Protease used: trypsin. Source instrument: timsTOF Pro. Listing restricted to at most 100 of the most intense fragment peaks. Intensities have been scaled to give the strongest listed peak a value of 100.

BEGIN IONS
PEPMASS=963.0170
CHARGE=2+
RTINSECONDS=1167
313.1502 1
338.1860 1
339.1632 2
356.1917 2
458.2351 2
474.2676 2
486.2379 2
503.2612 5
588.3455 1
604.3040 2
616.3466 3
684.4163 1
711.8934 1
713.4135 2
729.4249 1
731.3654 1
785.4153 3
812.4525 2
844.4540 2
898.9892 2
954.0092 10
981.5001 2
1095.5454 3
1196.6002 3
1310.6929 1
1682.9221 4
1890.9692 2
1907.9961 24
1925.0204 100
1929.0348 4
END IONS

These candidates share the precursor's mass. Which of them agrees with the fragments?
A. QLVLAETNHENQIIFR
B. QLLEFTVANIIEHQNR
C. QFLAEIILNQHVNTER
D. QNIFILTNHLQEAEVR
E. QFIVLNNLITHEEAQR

Option D.

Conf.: near certain
Fragment annotation: 338.1860 b3-H2O | 339.1632 b3-NH3 | 356.1917 b3 | 474.2676 y4 | 486.2379 b4-NH3 | 503.2612 b4 | 588.3455 a5 | 616.3466 b5 | 711.8934 y12^2 | 729.4249 b6 | 731.3654 y6 | 785.4153 y13^2 | 812.4525 b7-H2O | 844.4540 y7 | 898.9892 y15^2 | 954.0092 parent-H2O^2 | 981.5001 y8 | 1095.5454 y9 | 1196.6002 y10 | 1682.9221 y14 | 1925.0204 parent